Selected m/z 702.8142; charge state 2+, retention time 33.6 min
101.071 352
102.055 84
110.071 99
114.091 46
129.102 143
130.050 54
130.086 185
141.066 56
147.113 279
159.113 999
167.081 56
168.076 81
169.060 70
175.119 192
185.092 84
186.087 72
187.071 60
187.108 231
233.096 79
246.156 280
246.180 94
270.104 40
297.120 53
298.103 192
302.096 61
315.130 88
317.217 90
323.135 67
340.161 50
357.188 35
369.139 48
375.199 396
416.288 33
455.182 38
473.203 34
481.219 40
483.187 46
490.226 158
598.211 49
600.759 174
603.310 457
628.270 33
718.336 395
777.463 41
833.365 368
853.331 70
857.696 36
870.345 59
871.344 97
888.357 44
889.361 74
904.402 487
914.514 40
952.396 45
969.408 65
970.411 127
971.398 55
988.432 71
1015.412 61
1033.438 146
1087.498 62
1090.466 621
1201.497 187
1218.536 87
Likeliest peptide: SVQGEADDLDEAR 99%
Modified residues: none
Monoisotopic mass: 1403.6165 Da
Precursor mass error: -1.9 ppm
Cleavages seen: 11 of 12
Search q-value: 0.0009
Neutral mass: 1403.614 Da
Cleavage: one end was not made by the enzyme
Residues the ladder does not order: S1-V2
Fragment matches:
ion	m/z
y(1)	175.119
y(2)	246.156
y(3)	375.199
y(4)	490.226
y(5)	603.310
y(6)	718.336
y(7)	833.365
y(8)	904.402
y(9)	1033.438
y(10)	1090.466
y(11)	1218.536
b(2)	187.108
y(3)-H2O	357.188
y(4)-NH3	473.203
y(11)-NH3	1201.497
y(11)-H2O++	600.759
a(2)	159.113
int. GE-H2O	169.060
int. QG	186.087
int. GE	187.071
int. QGE-H2O	297.120
int. ADD	302.096
int. QGE	315.130
Imm-Q	101.071
Imm-E	102.055

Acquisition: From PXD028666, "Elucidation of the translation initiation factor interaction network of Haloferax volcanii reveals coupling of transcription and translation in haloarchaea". Taxonomy: Haloferax volcanii. Recorded for this sample: material: cytoplasmic extract, nickel affinity eluate; extract: His6-tag co-affinity isolation, tryptic digest. The protein sample was treated with trypsin for digestion. The measurements used LTQ Orbitrap Velos as the mass spectrometer and HCD for fragmentation.